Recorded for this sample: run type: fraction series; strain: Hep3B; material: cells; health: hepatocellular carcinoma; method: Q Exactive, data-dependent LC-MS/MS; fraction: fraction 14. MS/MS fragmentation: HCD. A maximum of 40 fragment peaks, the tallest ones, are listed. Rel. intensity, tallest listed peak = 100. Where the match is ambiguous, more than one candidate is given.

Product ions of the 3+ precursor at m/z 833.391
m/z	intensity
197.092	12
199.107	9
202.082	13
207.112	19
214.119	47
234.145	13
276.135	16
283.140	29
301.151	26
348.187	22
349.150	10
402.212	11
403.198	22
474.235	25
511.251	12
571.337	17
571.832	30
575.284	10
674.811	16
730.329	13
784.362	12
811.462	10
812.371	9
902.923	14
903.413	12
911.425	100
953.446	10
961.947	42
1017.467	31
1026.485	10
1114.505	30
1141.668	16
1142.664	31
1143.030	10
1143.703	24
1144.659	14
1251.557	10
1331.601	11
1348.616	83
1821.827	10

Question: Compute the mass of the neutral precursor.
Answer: 2497.151 Da, from (m/z − 1.00728) × 3.

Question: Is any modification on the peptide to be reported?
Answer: Yes, it has carbamidomethylation on C14 and carbamidomethylation on C16.

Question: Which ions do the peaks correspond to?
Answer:
  234.15 y2
  348.19 y3
  511.25 y4
  784.36 y6
  1114.51 y9
  1251.56 y10
  1348.62 y11
  674.81 y11(2+)
  812.37 y13(2+)
  1821.83 y15
  911.43 y15(2+)
  961.95 y16(2+)
  1143.03 y19(2+)
  214.12 b2
  301.15 b3
  1331.60 y11-NH3
  730.33 y12-NH3(2+)
  1017.47 y17-NH3(2+)
  197.09 b2-NH3
  283.14 b3-H2O
  199.11 int. TP
  202.08 int. NS
  276.14 int. FQ
  349.15 int. NSF
  474.24 int. FQTP

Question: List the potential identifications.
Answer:
* VNSFQTPTFQPHGC[Carbamidomethyl]LC[Carbamidomethyl]LYNSK 0.99

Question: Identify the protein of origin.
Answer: Rho GTPase-activating protein 35 (ARHGAP35, Q9NRY4), residues 648 to 668.

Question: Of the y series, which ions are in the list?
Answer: y2, y3, y4, y6, y9, y10, y11, y13, y15, y16 and y19.

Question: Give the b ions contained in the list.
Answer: b2 and b3.

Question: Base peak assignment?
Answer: m/z 911.425, ion y15(2+), the last 15 residues (PTFQPHGCLCLYNSK), charge 2+.